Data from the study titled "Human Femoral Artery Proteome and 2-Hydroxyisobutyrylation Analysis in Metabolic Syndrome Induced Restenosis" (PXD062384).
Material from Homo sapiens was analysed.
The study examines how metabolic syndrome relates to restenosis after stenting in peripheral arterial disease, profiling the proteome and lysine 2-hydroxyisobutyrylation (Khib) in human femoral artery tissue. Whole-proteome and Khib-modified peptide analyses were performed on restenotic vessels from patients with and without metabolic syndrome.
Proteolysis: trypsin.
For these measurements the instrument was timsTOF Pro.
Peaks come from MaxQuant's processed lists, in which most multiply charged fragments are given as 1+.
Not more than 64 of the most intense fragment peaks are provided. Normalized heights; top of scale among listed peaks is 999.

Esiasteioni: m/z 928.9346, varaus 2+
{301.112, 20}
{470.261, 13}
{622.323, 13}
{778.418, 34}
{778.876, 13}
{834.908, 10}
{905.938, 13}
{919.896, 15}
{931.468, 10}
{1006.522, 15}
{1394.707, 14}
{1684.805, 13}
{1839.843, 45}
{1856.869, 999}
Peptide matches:
  GDQYC[+57.0215]GGLLDRPSGSFK (strong, 90%)
Mods: carbamidomethylation on C5
Theoretical neutral mass: 1855.8523 Da
Share of listed intensity explained: 9%
Cleavages seen: 5 of 16
Organism: Homo sapiens
Precursor neutral mass: 1855.855 Da
Order not fixed by the main ion series: G1-D2, Y4-L8, L9-D10, P12-K17
Fragment annotation: 622.323 = y6+ | 778.418 = y7+ | 1006.522 = y9+ | 778.876 = y14++ | 1684.805 = y15+ | 301.112 = b3+